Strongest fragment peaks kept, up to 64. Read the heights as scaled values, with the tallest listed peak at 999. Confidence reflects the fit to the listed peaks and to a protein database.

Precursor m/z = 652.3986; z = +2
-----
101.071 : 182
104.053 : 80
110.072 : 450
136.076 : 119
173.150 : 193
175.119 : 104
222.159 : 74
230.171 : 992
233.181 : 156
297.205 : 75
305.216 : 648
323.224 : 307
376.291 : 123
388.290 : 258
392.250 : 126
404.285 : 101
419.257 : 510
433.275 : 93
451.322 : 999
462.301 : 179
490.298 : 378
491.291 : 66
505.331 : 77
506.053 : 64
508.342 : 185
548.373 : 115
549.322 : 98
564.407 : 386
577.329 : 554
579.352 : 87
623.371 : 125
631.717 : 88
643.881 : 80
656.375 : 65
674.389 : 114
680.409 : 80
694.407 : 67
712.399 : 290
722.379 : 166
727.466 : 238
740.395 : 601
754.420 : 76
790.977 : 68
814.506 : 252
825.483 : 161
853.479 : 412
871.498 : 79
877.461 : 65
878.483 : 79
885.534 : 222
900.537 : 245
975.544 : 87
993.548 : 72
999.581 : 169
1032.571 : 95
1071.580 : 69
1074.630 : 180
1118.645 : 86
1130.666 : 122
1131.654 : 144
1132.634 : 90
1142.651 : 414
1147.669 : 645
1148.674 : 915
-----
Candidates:
#1 [+304.2071]-GGASYLK[+304.2071] | 0.40
#2 [+304.2071]-GGAYSLK[+304.2071] | 0.35
The order of two neighbouring residues is in doubt.
Observed mass: 1302.783 Da
Fragment ions for the leading candidate:
136.076,immonium Y
305.216,tag ion
419.257,b(2)
451.322,y(1)
462.301,a(3)
490.298,b(3)
564.407,y(2)
577.329,b(4)
643.881,p-NH3(2+)
712.399,a(5)
722.379,b(5)-H2O
727.466,y(3)
740.395,b(5)
814.506,y(4)
825.483,a(6)
853.479,b(6)
885.534,y(5)

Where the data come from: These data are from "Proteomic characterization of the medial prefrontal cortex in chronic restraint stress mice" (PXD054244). The specimen is from Mus musculus. Experimental condition: material: medial prefrontal cortex. Proteins were cut into peptides with trypsin. Source instrument: Orbitrap Fusion Lumos.